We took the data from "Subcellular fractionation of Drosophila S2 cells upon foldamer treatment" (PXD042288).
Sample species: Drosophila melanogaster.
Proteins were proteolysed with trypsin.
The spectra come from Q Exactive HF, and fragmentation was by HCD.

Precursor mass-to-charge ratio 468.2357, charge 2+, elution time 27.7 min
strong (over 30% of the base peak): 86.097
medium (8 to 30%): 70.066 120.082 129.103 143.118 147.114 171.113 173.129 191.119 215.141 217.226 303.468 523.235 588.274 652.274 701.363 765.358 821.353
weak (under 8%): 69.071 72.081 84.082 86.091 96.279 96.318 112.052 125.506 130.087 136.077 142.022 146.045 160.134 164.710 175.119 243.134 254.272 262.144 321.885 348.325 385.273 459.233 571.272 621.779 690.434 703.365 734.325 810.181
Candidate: GLIENM(+15.99)SR
Confidence in the match: strong, 95%
Modifications: oxidation on M6
Chemical formula: C37H66N12O14S
Monoisotopic mass: 934.4542 Da
Error: +2.8 ppm
Bond coverage: 4 of 7
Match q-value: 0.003
Organism: Drosophila melanogaster
Order taken from the database: G1-L2, N5-S7
Assignments: 175.119 y1+ +R, 523.235 y4+ +NM(+15.99)S, 652.274 y5+ +E, 765.358 y6+ +I, 171.113 b2+ +GL, 588.274 y5-CH4SO+, 701.363 y6-CH4SO+, 143.118 a2+, 459.233 precursor-H2O++, 215.141 internal IE-CO, 243.134 internal IE, 86.097 immonium L/I